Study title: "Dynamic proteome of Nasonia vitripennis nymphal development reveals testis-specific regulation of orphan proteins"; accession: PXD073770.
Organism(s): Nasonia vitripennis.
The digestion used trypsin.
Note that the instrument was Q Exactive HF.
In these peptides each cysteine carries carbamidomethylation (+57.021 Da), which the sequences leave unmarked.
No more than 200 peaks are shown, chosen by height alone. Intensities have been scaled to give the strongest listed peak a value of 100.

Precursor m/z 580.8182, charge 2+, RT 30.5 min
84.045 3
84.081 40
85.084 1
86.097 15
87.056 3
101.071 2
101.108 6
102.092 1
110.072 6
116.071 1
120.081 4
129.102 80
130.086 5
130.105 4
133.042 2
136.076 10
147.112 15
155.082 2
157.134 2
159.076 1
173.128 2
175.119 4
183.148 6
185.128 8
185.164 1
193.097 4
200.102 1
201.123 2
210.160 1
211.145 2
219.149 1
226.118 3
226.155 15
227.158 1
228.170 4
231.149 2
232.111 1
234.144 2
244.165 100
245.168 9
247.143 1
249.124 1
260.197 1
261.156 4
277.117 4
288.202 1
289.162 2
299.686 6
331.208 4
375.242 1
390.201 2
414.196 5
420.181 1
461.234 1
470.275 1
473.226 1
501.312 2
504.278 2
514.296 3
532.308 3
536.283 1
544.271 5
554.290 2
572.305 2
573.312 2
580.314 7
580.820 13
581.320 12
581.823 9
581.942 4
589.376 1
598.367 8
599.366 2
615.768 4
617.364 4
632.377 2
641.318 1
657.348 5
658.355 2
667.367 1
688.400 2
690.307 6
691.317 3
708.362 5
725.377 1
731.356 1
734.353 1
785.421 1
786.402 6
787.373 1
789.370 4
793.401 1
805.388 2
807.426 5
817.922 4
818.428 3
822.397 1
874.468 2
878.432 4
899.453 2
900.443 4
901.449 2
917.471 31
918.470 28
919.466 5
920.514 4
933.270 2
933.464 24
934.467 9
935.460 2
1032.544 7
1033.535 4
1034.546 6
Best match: KVFELANDPK
Conf.: 99%
Monoisotopic mass: 1159.6237 Da; Error: -1.6 ppm; Backbone bonds with an ion: 7 of 9; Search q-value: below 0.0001; Protein match: PurE domain-containing protein (100122105, A0A7M7G957); Location: 17-26; Precursor neutral mass: 1159.622 Da
Peak assignments:
84.045,imm. E-H2O
84.081,imm. K-NH3
85.084,imm. K-NH3+i
86.097,imm. L/I
87.056,imm. N
101.108,a1
120.081,imm. F
129.102,y1-H2O
130.086,y1-NH3
130.105,y1-H2O+i
147.112,y1
157.134,int(LA-CO)
185.128,int(LA)
210.160,b2-H2O
211.145,b2-NH3
219.149,int(VF-CO)
226.155,y2-H2O
227.158,y2-H2O+i
228.170,b2
244.165,y2
245.168,y2+i
247.143,int(VF)
249.124,int(FE-CO)
277.117,int(FE)
375.242,b3
390.201,int(FEL)
414.196,int(LAND)
504.278,b4
544.271,y5
572.305,p-NH3^2
580.820,p^2
581.320,p^2+i
581.823,p^2+2i
617.364,b5
688.400,b6
785.421,b7-NH3
786.402,y7
899.453,b8-H2O
900.443,b8-NH3
901.449,b8-NH3+i
917.471,b8
918.470,b8+i
919.466,b8+2i
933.464,y8
934.467,y8+i